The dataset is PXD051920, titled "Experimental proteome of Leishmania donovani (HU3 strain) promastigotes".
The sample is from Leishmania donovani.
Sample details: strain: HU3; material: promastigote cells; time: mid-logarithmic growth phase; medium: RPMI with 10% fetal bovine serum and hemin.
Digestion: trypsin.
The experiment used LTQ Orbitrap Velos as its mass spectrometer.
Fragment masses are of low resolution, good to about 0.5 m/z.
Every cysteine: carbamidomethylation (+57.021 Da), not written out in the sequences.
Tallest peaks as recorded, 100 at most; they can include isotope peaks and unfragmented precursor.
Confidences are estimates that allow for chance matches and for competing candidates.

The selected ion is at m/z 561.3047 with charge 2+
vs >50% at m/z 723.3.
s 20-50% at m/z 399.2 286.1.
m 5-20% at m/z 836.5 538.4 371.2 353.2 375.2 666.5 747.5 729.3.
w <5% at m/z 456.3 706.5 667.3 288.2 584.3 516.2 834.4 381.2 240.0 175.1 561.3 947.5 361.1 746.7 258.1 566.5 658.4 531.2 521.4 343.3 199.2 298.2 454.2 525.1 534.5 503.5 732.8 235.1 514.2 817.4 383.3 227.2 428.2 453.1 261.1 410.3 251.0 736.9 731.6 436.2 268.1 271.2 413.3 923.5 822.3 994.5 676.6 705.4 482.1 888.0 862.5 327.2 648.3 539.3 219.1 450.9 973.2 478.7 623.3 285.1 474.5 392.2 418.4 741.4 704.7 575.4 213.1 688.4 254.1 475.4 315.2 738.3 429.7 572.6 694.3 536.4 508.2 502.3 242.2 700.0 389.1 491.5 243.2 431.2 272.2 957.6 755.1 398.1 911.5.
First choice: GDLLGQYSLR (confidence 99%)
Modifications: none
Mass error: +6.4 ppm
Intensity explained: 71%
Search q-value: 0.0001
Measured neutral mass: 1120.595 Da
Fragment ions: y1 = 175.1, y2 = 288.2, y3 = 375.2, y4 = 538.4, y5 = 666.5, y6 = 723.3, y7 = 836.5, b3 = 286.1, b4 = 399.2, b5 = 456.3, b6 = 584.3, b7 = 747.5, b8 = 834.4, b9 = 947.5, y4-NH3 = 521.4, y6-NH3 = 706.5, y6-H2O 2+ = 353.2, b4-H2O = 381.2, b7-H2O = 729.3, a3 = 258.1, a4 = 371.2, y4 isotope = 539.3, y5 isotope = 667.3